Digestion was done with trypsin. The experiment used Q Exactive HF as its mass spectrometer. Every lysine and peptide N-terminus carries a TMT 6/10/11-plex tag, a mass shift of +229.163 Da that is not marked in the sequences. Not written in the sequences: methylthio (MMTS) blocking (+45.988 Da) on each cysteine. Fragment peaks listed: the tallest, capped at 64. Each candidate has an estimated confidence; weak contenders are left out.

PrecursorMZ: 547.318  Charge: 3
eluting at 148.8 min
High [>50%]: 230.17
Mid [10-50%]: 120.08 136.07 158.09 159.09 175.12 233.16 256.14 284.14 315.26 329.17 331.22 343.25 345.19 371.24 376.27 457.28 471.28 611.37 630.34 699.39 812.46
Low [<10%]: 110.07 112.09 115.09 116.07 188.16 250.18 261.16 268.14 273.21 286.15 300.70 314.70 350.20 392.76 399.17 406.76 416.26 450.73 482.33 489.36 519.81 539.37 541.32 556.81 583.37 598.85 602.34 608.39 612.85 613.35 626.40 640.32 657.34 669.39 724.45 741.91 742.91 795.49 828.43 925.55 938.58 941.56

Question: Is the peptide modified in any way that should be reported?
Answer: The answer is no.

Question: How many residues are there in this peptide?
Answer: Number of residues: 11.

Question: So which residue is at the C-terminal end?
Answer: R = arginine.

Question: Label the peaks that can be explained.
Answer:
mz,ion
175.12,y1
416.26,y3
602.34,y4
699.39,y5
350.20,y5^2+
828.43,y6
343.25,b1
250.18,b2^2+
314.70,b3^2+
371.24,b4^2+
406.76,b5^2+
941.56,b6
471.28,b6^2+
519.81,b7^2+
612.85,b8^2+
669.39,b9^2+
158.09,y1-17
286.15,y2-17
482.33,b2-17
611.37,b3-17
724.45,b4-17
795.49,b5-17
315.26,a1
541.32,p-18^3+
256.14,internal PW-28
284.14,internal PW
112.09,Imm-R-17
159.09,Imm-W
230.17,intact tag

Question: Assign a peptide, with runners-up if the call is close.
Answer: IRELAEPWLQR (high)

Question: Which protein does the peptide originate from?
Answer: Prolyl 4-hydroxylase subunit alpha-3 (P4ha3, Q6W3F0, Mus musculus), residues 361 to 371 (other genes whose proteins hold it: 1).